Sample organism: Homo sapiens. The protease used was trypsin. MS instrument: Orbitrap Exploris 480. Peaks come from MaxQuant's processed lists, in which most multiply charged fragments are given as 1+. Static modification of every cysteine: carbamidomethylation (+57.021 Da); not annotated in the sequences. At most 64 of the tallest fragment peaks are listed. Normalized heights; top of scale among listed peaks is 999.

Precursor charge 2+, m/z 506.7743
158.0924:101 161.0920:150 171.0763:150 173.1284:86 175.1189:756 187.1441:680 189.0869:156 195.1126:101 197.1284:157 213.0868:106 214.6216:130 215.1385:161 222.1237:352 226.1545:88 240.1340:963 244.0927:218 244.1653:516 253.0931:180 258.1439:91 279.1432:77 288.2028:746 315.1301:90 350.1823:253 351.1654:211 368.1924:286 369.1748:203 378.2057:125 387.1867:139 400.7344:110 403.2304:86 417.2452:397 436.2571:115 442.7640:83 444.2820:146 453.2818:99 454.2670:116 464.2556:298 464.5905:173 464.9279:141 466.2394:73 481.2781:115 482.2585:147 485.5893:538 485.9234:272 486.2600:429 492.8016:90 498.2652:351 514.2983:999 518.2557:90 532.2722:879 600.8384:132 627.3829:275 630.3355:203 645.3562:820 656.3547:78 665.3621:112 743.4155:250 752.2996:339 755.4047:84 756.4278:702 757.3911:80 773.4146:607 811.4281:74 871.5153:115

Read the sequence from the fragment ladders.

The precursor at m/z 506.7743 with charge 2+ has a neutral mass of 1011.534 Da.

In the y series, reading runs from the C-terminus and begins at water plus a proton (19.018):
y1 175.1189: +156.1011 = R
y2 288.2028: +113.0839 = L/I
y3 417.2452: +129.0424 = E
y4 532.2722: +115.0270 = D
y5 645.3562: +113.0840 = L/I
y6 773.4146: +128.0584 = Q
Last y -> MH+ (whole peptide): 239.13 = a gap, not read here

The b series is read from the N-terminus and starts from a proton (1.007):
b? 240.1340: +239.1267 = a gap, not read here
b? 368.1924: +128.0584 = Q
b? 481.2781: +113.0857 = L/I

What the steps support is <gap 239.1267>QLDELR; they leave the rest open. Each L may be isoleucine.

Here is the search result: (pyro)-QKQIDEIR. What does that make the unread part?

239.1267 = (pyro)-QK (calculated 239.127)
The whole peptide comes to 1011.535 Da, against 1011.534 measured.

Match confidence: 99%
Labelled peaks: {"y_1-NH3": 158.0924, "y_1": 175.1189, "b_2-H2O": 222.1237, "b_2": 240.1340, "y_2": 288.2028, "b_3-H2O": 350.1823, "b_3-NH3": 351.1654, "b_3": 368.1924, "y_6-H2O++": 378.2057, "y_3": 417.2452, "a_4": 453.2818, "b_4": 481.2781, "precursor-NH3++": 498.2652, "y_4": 532.2722, "y_5": 645.3562, "y_6-H2O": 755.4047, "y_6": 773.4146}